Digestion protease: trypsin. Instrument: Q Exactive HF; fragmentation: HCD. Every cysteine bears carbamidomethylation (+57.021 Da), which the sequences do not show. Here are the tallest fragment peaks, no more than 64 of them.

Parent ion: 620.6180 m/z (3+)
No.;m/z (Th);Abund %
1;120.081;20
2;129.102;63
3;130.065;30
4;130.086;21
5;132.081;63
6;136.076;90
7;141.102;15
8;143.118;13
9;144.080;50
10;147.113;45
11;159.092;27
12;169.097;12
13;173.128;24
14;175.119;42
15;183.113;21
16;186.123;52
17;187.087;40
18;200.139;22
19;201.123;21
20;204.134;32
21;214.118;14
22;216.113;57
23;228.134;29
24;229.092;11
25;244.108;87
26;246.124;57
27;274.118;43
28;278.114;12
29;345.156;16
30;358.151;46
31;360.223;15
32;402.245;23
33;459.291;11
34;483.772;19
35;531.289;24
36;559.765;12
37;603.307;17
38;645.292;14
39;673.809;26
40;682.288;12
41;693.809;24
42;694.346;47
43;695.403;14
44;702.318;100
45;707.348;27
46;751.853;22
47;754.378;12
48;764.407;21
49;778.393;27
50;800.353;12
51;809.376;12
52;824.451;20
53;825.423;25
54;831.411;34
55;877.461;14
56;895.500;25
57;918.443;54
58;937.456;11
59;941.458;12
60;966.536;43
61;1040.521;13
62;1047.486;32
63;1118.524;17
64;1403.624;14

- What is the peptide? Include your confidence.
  {"GWNVGGGNAESHYEAGVR": 0.99}

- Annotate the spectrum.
  y14++ at 702.32; Imm-Y at 136.08; b2 at 244.11; a2 at 216.11; y8 at 918.44; NV-CO internal at 186.12; y6 at 694.35; b3 at 358.15; y1 at 175.12; y7 at 831.41; y9 at 1047.49; AGV internal at 228.13; Imm-W at 159.09; y13++ at 673.81; y5 at 531.29; y14-NH3++ at 693.81; y4 at 402.25; y15++ at 751.85; y10 at 1118.52; NV internal at 214.12; y12++ at 645.29; y14 at 1403.62; y10++ at 559.77; y16-NH3++ at 800.35; GGN internal at 229.09